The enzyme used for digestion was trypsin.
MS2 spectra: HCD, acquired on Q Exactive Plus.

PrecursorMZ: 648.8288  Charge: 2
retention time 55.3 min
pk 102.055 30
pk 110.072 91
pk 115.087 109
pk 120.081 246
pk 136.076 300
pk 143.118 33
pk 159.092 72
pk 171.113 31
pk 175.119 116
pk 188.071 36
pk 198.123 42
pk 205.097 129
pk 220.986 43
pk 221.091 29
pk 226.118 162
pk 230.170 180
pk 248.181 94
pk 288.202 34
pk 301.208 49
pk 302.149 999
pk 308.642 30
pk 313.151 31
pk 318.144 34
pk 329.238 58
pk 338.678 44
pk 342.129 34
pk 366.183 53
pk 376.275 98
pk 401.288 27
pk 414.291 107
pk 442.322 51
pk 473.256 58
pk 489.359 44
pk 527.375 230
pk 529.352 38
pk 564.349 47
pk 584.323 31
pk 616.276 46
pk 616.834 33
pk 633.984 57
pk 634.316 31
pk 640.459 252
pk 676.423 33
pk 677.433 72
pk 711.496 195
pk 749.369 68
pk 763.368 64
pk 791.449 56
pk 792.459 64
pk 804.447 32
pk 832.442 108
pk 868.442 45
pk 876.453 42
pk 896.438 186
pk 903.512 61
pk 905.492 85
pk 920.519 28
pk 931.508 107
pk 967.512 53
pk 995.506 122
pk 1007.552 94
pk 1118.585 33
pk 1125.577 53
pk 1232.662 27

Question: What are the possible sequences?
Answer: (tmt)-VGM(ox)DTFVPW
Confidence in the match: 99%

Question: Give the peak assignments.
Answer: 120.081 Imm-F | 159.092 Imm-W | 205.097 y1 | 230.170 cleaved tag | 302.149 y2 | 329.238 b1 | 584.323 b4-CH4SO | 749.369 b5 | 832.442 b6-CH4SO | 868.442 a6 | 896.438 b6 | 931.508 b7-CH4SO | 967.512 a7 | 995.506 b7

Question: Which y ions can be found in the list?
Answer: y1 and y2.

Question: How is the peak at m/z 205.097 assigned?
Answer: The annotation at m/z 205.097 is y1, which stands for the last residue (W), charge 1+.